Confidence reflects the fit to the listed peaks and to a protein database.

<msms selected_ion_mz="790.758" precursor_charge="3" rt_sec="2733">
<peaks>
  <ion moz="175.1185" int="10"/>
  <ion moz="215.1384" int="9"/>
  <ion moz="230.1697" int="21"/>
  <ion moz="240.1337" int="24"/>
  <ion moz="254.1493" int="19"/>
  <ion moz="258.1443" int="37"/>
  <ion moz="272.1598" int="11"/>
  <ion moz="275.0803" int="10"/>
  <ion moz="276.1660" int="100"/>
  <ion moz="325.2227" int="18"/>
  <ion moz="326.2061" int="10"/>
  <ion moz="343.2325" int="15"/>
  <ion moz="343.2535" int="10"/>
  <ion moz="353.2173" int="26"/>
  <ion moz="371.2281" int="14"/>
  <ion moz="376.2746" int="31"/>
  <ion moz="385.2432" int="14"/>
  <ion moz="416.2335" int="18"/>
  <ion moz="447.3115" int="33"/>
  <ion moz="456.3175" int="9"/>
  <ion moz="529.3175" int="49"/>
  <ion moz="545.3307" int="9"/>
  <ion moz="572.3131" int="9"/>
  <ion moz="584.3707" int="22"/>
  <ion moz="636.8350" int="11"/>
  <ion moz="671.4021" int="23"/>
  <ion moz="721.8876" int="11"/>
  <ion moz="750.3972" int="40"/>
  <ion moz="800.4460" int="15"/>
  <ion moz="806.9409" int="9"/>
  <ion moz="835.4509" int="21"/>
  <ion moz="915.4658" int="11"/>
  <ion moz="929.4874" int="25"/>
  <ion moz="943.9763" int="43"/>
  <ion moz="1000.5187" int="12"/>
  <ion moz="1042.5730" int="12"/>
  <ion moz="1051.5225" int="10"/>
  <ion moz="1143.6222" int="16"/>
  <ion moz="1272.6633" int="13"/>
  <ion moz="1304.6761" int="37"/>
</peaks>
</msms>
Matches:
  VGTLLGC(+57.02)GLGGLETIEESHAK(+229.16) - confident, 99%
PTMs: carbamidomethylation on C7 and a TMT 6/10/11-plex tag on K21; Monoisotopic mass: 2369.2464 Da; Bond coverage: 17 of 20; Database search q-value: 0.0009; Order taken from the database: V1-T3, G11-L12
Annotation: {"943.9763": "y16^2+", "750.3972": "y12^2+", "258.1443": "b3", "447.3115": "y2", "376.2746": "y1", "353.2173": "b4-18", "929.4874": "y6", "240.1337": "b3-18", "671.4021": "y4", "584.3707": "y3", "835.4509": "y14^2+", "230.1697": "intact tag", "254.1493": "internal GTL-18", "1143.6222": "y8", "343.2325": "a4", "800.4460": "y5", "385.2432": "internal GTLL", "371.2281": "b4", "1272.6633": "y9", "1000.5187": "y17^2+", "1042.5730": "y7", "272.1598": "internal GTL", "721.8876": "y11^2+", "915.4658": "y15^2+", "636.8350": "y9^2+", "275.0803": "internal GC(+57.02)G", "806.9409": "y13^2+", "572.3131": "y8^2+", "215.1384": "internal TL"}

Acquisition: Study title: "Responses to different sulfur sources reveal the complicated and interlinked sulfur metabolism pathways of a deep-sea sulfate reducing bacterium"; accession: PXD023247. The sample was taken from Oceanidesulfovibrio marinus. Experimental condition: run type: fraction series; strain: CS1; material: cells. The protease used was trypsin. These are HCD spectra acquired on Q Exactive Plus.